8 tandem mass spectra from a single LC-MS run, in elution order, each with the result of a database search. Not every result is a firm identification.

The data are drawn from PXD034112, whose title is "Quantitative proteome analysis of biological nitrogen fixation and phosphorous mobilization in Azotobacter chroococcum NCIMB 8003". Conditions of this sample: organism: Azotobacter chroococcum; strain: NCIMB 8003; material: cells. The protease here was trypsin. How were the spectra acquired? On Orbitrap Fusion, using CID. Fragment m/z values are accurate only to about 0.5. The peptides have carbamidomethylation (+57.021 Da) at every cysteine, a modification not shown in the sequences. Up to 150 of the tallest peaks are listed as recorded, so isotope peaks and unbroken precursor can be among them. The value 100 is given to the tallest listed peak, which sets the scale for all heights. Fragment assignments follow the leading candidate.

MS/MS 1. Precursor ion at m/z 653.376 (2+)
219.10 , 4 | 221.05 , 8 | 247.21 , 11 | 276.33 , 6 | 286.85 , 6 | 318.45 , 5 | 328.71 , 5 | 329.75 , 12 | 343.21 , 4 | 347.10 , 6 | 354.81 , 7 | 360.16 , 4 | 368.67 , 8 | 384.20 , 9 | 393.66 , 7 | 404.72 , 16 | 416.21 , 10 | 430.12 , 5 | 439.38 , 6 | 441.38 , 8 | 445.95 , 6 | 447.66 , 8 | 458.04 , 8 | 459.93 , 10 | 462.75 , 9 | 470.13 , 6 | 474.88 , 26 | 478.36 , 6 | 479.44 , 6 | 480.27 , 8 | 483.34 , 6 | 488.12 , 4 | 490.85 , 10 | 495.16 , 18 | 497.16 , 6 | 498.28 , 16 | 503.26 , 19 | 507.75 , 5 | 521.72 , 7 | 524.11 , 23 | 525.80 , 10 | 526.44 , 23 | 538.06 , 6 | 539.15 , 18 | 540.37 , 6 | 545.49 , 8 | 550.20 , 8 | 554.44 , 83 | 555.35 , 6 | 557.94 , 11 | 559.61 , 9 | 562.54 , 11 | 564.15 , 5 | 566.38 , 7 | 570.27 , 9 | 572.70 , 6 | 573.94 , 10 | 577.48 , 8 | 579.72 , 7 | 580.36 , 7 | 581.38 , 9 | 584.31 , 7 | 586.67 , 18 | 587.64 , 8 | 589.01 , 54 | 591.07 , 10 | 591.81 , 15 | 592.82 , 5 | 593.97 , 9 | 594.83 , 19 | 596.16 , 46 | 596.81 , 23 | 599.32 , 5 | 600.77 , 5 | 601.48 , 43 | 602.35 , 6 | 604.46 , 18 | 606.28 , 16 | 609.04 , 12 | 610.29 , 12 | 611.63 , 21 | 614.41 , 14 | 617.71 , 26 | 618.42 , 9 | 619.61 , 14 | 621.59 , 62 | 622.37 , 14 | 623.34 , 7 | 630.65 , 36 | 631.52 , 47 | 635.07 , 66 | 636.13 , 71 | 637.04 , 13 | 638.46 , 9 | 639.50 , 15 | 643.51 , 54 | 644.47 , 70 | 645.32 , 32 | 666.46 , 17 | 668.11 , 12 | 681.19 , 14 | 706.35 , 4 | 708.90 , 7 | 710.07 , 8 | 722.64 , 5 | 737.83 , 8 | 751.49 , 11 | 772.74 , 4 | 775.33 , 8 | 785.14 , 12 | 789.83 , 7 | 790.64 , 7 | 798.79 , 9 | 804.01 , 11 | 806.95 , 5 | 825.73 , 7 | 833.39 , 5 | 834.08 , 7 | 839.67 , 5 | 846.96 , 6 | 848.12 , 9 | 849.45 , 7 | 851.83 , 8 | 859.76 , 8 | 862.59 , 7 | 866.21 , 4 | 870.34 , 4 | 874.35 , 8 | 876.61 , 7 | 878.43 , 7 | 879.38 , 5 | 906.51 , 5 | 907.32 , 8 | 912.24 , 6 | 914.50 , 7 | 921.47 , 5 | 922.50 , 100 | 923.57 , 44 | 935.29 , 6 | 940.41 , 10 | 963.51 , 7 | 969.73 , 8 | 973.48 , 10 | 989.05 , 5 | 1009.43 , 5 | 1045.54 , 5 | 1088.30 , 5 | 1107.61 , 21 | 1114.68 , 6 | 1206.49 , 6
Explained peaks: 503.26 (y5) | 666.46 (y6) | 922.50 (y9) | 525.80 (y10^2+) | 1107.61 (y11) | 554.44 (y11^2+) | 384.20 (b4) | 441.38 (b5) | 973.48 (b10) | 1114.68 (b12-NH3) | 644.47 (precursor-H2O^2+) | 923.57 (y9 isotope)
Proposed peptide: VVGKGQAYGLSAR (prob. 0.90)
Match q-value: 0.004
Stretches of unproven order: Q6-A7, G9-L10, S11-R13

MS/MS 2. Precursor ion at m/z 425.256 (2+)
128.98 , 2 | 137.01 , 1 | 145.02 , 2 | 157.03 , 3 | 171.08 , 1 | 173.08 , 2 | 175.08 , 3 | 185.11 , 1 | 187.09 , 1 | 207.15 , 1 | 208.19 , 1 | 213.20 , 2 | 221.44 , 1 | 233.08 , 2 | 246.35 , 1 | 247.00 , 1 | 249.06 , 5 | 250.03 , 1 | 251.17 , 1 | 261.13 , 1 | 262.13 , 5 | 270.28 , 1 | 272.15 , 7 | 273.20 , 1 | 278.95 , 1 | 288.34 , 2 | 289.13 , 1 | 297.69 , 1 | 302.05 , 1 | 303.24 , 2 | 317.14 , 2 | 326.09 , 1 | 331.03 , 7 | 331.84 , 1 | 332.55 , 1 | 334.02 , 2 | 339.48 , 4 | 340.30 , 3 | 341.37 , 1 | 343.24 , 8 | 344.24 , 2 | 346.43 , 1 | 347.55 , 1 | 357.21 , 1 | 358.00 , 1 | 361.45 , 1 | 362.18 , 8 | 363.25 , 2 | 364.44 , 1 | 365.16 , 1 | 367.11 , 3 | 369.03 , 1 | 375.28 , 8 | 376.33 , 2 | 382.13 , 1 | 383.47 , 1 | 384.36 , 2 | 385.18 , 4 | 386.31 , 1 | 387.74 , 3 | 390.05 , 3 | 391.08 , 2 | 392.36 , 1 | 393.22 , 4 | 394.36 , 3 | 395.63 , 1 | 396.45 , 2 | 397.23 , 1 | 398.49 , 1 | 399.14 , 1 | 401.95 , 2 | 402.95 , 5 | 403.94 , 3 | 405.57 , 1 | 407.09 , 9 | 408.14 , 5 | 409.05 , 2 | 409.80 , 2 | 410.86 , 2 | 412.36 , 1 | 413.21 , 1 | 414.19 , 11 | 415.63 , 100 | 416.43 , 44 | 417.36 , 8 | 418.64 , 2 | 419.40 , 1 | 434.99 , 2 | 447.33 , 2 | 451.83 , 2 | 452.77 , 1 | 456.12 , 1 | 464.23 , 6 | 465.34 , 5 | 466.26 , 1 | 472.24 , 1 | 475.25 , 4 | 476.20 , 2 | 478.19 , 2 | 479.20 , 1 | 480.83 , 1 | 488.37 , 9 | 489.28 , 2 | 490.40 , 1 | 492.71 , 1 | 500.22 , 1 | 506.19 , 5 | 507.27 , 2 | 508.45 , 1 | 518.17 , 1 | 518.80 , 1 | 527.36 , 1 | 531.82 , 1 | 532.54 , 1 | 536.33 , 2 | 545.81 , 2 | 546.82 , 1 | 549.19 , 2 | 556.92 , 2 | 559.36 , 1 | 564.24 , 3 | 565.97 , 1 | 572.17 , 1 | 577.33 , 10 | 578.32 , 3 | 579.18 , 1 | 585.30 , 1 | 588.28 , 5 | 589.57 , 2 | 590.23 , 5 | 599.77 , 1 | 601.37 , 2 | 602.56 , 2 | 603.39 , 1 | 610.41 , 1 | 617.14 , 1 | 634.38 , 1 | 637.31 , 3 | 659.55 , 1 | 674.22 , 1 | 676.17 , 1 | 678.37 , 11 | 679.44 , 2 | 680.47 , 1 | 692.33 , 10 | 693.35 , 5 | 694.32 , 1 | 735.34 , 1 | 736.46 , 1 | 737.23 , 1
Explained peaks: no assignments
Proposed peptide: unidentified

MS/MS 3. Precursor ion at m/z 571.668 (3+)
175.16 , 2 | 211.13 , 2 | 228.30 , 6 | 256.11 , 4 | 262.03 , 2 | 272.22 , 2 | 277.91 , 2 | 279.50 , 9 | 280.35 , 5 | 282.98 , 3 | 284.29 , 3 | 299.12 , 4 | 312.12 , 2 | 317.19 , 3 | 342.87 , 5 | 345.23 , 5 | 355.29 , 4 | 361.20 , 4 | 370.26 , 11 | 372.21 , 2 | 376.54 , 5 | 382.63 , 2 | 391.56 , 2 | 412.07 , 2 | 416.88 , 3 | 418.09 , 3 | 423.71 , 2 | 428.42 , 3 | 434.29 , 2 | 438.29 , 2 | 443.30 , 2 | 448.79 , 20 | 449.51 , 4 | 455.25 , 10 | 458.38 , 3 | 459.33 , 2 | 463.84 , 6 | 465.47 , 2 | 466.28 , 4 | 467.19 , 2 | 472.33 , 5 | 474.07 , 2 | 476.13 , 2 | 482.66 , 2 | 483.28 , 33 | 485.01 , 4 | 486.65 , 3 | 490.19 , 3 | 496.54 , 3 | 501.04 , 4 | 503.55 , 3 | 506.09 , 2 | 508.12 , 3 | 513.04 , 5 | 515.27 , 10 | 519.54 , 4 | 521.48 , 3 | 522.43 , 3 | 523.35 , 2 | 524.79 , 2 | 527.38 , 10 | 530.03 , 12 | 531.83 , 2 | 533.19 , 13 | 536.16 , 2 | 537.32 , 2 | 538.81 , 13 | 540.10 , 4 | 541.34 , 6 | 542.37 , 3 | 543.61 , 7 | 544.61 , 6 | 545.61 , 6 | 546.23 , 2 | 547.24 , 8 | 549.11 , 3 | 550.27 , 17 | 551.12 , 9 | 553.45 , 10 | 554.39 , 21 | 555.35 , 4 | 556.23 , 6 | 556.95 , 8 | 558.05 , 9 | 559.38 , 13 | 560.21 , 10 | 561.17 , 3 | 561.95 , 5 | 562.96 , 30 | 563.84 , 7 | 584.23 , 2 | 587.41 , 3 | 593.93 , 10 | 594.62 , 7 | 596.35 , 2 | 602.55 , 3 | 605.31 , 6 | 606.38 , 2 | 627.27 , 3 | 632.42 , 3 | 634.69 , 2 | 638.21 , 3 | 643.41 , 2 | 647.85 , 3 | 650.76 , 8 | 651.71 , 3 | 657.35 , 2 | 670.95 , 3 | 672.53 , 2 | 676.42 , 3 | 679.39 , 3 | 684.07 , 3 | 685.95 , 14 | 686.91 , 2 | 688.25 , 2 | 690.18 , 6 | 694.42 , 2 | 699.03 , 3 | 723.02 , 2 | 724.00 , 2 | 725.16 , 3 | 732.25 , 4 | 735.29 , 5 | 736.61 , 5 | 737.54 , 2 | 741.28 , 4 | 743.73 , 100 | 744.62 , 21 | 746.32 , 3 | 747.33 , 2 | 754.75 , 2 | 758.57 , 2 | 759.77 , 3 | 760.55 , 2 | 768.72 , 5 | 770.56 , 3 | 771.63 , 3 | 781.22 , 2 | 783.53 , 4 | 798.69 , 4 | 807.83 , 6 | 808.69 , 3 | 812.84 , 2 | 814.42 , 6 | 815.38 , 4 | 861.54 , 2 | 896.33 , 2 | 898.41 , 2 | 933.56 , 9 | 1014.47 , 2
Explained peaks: no assignments
Proposed peptide: not identified

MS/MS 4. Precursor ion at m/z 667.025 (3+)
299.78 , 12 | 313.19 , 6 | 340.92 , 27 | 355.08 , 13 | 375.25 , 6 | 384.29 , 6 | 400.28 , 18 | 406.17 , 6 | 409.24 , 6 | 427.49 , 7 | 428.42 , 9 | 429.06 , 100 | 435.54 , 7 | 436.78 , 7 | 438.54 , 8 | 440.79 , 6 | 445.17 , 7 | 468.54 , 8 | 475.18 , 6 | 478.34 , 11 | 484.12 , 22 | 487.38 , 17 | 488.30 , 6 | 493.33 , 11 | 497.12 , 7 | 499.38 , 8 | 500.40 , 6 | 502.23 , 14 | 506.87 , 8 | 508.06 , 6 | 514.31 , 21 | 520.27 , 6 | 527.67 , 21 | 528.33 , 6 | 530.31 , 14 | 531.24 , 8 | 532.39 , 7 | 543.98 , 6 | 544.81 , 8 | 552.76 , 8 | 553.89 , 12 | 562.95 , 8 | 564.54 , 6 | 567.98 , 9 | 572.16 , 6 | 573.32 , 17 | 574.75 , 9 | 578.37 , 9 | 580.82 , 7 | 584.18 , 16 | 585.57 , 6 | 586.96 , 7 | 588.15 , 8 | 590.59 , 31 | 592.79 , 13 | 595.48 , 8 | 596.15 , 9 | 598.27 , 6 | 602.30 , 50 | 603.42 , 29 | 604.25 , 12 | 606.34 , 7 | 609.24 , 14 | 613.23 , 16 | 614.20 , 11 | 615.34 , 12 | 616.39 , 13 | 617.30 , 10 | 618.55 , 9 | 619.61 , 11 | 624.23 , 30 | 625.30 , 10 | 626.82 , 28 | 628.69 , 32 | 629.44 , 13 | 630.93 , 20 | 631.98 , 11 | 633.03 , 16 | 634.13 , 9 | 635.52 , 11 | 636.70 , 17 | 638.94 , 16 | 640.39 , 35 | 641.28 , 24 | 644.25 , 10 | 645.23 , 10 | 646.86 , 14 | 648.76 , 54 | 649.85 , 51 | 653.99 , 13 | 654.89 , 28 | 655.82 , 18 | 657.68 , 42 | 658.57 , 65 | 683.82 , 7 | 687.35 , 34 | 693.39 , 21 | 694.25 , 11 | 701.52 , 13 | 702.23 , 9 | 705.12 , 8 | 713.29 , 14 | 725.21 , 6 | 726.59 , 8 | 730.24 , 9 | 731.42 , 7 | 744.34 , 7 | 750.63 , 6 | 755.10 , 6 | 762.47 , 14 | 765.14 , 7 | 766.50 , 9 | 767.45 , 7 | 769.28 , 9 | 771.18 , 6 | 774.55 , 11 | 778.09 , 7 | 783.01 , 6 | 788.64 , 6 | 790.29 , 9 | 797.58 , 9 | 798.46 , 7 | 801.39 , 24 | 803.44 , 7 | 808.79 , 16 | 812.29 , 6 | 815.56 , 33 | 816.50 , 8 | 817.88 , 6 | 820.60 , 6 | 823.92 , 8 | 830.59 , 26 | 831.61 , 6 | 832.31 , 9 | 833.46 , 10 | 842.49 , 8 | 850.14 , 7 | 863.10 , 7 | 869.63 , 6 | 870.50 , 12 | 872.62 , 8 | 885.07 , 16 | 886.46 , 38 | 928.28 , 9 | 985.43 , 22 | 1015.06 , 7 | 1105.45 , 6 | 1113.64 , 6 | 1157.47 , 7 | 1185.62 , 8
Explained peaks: 487.38 (y4) | 616.39 (y5) | 687.35 (y6) | 815.56 (y7) | 886.46 (y8) | 635.52 (y12^2+) | 885.07 (y16^2+) | 590.59 (y16^3+) | 628.69 (y17^3+) | 602.30 (b5) | 730.24 (b6) | 801.39 (b7) | 985.43 (b9) | 493.33 (b9^2+) | 1113.64 (b10) | 592.79 (b11^2+) | 713.29 (b6-NH3) | 488.30 (y4 isotope) | 816.50 (y7 isotope)
Proposed peptide: DDSQRQAALQAQAEKLAR (prob. 0.98)
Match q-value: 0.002
Stretches of unproven order: S3-R5, A8-L9, K15-R18

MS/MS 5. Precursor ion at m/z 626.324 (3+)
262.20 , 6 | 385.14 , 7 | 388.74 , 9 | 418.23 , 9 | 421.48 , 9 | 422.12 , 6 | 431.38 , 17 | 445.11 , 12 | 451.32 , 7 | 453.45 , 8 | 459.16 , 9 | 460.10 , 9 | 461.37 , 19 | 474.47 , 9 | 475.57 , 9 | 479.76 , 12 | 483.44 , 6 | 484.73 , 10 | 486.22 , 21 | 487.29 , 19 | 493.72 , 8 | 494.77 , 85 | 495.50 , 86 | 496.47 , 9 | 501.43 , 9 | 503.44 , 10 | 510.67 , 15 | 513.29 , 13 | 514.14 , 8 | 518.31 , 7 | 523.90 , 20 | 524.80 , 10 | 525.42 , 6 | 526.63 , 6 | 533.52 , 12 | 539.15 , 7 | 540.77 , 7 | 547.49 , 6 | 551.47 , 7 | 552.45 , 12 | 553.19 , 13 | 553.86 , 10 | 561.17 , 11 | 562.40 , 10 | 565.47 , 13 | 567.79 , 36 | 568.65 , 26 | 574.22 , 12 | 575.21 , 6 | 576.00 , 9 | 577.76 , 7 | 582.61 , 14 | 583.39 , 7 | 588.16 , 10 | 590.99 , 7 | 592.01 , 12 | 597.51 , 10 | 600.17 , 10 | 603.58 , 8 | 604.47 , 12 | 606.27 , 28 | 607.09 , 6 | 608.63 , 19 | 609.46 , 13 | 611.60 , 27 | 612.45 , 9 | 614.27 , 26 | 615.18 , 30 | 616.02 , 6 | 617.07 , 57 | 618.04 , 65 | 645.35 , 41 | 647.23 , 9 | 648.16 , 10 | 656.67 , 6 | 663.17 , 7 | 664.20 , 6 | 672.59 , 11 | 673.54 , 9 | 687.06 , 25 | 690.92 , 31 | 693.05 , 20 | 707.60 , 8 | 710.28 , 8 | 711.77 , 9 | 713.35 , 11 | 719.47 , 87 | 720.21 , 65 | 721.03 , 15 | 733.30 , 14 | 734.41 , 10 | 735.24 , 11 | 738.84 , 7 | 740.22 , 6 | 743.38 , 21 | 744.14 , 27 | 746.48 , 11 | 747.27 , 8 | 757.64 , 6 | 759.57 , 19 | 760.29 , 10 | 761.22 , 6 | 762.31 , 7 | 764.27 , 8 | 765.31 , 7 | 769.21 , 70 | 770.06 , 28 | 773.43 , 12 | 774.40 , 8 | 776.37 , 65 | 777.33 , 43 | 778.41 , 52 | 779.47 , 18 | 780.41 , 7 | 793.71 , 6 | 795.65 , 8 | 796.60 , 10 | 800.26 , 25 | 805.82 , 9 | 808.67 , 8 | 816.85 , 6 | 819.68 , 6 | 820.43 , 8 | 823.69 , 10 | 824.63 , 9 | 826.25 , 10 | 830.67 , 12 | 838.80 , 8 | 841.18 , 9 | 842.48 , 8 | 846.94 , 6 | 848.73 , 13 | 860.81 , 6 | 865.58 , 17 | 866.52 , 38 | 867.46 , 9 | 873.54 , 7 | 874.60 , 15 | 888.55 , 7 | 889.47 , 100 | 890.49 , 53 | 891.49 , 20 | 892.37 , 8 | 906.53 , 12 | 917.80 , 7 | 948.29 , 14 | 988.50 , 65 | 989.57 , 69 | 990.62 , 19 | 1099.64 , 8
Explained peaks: 262.20 (y2) | 503.44 (y4) | 778.41 (y6) | 988.50 (y8) | 494.77 (y8^2+) | 551.47 (y9^2+) | 617.07 (y10^2+) | 738.84 (y12^2+) | 795.65 (y13^2+) | 645.35 (b5) | 776.37 (b6) | 388.74 (b6^2+) | 889.47 (b7) | 493.72 (b8^2+) | 1099.64 (b9) | 513.29 (b4-NH3) | 779.47 (y6 isotope) | 890.49 (b7 isotope)
Proposed peptide: MRLEDMLPICDKLDK (prob. 0.95)
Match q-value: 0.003
Stretches of unproven order: M1-R2, E4-D5, C10-D11, K12-L13, D14-K15

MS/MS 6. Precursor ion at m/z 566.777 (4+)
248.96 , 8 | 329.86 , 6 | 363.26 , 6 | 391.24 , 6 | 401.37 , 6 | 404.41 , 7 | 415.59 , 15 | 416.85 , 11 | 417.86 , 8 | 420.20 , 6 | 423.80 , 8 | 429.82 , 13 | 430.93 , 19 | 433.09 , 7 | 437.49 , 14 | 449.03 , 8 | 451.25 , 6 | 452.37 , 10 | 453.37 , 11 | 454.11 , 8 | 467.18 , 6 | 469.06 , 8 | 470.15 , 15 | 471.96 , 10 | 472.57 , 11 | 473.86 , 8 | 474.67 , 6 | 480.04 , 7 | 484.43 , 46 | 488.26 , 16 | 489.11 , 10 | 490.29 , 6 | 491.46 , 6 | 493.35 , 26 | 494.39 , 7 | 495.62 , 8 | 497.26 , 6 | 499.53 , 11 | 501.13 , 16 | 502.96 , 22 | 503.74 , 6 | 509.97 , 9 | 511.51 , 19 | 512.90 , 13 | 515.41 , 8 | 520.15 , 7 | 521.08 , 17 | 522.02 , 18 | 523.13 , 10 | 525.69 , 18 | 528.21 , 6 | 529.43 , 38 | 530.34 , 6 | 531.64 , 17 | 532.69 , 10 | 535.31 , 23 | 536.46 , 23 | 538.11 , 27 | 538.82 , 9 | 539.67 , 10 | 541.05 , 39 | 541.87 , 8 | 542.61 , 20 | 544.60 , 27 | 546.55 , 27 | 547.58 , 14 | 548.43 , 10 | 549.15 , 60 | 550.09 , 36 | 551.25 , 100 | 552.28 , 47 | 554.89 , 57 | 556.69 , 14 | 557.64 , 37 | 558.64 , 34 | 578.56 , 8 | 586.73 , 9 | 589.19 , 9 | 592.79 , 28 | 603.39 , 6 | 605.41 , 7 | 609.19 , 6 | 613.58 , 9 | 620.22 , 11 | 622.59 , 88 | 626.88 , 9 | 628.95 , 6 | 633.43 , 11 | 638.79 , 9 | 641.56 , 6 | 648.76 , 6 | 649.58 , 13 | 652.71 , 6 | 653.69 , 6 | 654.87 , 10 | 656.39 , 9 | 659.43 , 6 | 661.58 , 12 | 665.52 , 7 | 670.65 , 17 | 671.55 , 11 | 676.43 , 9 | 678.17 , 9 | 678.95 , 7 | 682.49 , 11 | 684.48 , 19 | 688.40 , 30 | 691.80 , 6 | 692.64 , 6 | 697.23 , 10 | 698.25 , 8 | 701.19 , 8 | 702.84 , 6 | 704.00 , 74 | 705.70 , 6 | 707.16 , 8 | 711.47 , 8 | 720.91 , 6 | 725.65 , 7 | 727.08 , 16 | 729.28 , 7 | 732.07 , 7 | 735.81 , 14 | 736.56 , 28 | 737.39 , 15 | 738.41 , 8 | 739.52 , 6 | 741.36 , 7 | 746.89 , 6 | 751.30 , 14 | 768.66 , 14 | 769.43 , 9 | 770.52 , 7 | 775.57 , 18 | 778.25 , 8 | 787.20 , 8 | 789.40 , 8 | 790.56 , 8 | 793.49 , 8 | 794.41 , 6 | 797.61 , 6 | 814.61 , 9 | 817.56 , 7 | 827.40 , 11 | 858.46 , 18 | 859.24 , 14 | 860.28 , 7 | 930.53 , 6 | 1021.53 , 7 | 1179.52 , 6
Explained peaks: 541.05 (y10^2+) | 622.59 (y11^2+) | 704.00 (y12^2+) | 858.46 (b8) | 429.82 (b8^2+) | 1021.53 (b9) | 592.79 (b10^2+) | 649.58 (b11^2+) | 484.43 (y4 or y9^2+)
Proposed peptide: AMFHADNAYYLGEALIDGHR (prob. 0.75)

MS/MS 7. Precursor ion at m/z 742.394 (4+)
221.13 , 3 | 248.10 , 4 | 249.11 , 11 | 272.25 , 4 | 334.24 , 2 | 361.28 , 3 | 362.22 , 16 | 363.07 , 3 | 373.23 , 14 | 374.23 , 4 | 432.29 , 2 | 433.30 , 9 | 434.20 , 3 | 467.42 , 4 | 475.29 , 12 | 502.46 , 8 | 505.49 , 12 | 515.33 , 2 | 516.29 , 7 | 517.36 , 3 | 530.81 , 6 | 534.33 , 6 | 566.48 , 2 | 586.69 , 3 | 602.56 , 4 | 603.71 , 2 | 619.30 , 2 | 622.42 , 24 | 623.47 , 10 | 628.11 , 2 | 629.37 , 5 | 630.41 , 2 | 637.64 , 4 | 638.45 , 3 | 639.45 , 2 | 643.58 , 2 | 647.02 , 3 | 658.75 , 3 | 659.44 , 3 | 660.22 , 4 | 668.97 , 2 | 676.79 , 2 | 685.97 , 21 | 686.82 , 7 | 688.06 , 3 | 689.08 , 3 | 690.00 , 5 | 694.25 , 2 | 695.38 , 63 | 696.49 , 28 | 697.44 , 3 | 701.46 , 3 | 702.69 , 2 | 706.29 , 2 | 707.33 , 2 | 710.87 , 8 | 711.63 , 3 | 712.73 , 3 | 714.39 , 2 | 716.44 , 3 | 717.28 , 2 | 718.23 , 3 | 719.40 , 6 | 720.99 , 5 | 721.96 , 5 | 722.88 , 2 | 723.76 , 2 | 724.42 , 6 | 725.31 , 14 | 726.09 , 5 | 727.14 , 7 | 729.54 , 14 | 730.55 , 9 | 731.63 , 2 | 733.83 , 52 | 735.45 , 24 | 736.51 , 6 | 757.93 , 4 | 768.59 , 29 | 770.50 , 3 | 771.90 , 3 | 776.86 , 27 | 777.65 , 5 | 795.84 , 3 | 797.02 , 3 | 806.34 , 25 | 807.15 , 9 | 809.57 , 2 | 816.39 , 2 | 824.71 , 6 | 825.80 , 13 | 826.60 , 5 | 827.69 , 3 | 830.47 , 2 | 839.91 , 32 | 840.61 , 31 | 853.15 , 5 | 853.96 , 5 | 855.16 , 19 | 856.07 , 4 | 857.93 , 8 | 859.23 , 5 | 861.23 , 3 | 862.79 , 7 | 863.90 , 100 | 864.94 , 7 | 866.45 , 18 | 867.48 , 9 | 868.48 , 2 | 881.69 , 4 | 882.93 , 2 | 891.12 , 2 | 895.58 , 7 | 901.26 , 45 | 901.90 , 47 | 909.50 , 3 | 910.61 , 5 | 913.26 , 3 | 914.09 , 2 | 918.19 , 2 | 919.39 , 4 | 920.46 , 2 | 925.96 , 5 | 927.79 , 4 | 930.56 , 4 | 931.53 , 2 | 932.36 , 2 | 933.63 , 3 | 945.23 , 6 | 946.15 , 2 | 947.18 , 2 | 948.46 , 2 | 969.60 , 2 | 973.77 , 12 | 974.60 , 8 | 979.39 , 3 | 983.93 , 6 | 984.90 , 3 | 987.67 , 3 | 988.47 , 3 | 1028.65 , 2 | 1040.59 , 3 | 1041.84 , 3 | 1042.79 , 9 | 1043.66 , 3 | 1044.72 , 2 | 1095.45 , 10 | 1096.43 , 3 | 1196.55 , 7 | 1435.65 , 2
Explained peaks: no assignments
Proposed peptide: no reliable match

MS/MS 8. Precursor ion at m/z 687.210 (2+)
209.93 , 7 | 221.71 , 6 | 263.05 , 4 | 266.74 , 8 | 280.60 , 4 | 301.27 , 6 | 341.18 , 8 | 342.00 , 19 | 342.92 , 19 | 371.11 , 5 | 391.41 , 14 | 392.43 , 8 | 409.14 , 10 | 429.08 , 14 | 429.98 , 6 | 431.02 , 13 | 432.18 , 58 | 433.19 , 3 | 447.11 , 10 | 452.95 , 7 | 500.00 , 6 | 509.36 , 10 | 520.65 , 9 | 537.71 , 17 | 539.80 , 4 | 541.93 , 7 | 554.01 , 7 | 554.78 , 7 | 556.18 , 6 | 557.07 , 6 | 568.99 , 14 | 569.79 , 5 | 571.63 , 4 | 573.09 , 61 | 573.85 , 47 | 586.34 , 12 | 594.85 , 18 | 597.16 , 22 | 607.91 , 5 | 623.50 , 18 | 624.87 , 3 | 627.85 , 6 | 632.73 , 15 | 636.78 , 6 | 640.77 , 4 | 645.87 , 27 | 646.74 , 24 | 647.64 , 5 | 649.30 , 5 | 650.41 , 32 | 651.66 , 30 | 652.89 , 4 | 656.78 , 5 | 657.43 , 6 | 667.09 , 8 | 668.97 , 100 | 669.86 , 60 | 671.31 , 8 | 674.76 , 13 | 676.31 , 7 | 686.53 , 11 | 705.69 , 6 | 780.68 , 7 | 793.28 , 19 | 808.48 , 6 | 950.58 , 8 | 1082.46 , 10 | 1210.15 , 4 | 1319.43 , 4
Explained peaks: no assignments
Proposed peptide: unknown